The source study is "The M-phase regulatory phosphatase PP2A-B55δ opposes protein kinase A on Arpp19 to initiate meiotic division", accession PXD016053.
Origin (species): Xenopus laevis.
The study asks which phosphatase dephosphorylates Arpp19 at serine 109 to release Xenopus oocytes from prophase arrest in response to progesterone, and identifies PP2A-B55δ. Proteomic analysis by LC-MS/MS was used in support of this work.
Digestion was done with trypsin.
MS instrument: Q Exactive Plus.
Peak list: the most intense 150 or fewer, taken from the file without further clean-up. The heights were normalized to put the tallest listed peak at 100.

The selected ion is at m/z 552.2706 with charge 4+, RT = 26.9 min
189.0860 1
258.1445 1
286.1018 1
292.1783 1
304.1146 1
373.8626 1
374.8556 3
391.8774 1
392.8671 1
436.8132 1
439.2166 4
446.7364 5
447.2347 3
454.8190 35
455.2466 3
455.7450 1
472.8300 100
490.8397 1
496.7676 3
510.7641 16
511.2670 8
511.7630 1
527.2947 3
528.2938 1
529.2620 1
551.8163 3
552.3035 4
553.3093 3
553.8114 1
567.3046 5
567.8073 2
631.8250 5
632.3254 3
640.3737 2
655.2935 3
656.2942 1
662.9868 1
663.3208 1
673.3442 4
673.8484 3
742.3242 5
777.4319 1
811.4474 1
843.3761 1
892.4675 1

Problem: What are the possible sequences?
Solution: RIQEIHDQLETTSSEYEK (confidence 0.99)

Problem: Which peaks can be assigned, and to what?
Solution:
258.1445  y2-H2O
286.1018  int. SSE-H2O
304.1146  int. SSE
439.2166  y3
446.7364  b7^2+
447.2347  b7^2+ isotope
510.7641  b8^2+
511.2670  b8^2+ isotope
527.2947  b4
528.2938  b4 isotope
567.3046  b9^2+
567.8073  b9^2+ isotope
631.8250  b10^2+
632.3254  b10^2+ isotope
640.3737  b5
655.2935  y5
656.2942  y5 isotope
673.3442  b11-H2O^2+
673.8484  b11-H2O^2+ isotope
742.3242  y6
777.4319  b6
843.3761  y7
892.4675  b7

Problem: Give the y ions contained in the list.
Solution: y3, y5, y6 and y7.

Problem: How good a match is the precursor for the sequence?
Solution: Error in ppm: -0.8 (calculated m/z 552.2710).

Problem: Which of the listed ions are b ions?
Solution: b4, b5, b6, b7, b8, b9 and b10.